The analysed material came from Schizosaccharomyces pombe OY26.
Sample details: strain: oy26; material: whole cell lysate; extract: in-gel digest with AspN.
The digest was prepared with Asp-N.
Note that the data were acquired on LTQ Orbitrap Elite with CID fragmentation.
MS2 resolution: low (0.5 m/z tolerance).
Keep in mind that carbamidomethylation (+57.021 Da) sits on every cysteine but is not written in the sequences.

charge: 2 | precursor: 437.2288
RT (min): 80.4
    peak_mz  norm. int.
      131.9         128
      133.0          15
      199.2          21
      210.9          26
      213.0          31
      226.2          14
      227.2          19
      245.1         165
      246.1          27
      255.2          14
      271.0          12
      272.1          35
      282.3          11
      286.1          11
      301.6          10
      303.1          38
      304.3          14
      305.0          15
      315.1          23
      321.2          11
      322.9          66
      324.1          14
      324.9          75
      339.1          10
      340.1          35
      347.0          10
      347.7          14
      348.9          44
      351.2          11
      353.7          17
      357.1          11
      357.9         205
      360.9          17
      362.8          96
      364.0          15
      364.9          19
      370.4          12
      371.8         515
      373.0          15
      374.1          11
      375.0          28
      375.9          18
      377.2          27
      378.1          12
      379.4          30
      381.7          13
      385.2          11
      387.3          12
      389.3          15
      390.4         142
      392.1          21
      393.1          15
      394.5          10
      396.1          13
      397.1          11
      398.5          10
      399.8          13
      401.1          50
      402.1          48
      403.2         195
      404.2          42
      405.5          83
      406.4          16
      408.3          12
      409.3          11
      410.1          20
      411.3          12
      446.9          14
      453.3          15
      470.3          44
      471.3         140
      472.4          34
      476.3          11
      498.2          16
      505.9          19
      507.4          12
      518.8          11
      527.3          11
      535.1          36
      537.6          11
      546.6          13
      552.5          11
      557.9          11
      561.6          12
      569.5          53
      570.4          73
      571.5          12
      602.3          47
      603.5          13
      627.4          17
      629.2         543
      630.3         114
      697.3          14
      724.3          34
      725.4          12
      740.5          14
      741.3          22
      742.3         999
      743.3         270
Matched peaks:
- 131.9: y1
- 245.1: y2
- 471.3: y4
- 602.3: y5
- 272.1: b2
- 403.2: b3
- 629.2: b5
- 742.3: b6
- 371.8: b6 2+
- 741.3: y6-NH3
- 724.3: b6-H2O
- 362.8: b6-H2O 2+
- 404.2: b3 iso1
- 472.4: y4 iso1
- 630.3: b5 iso1
- 725.4: b6-H2O iso1
- 743.3: b6 iso1
Sequence: DRMPELL - 99%
Error: +0.5 ppm
Intensity explained: 63%
Backbone bonds with an ion: 4 of 6
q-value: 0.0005
Source protein: Probable nucleolar GTP-binding protein 1 (nog1, O94659)
Protein's organism: Schizosaccharomyces pombe
Neutral mass: 872.443 Da
Order taken from the database: D1-R2, P4-E5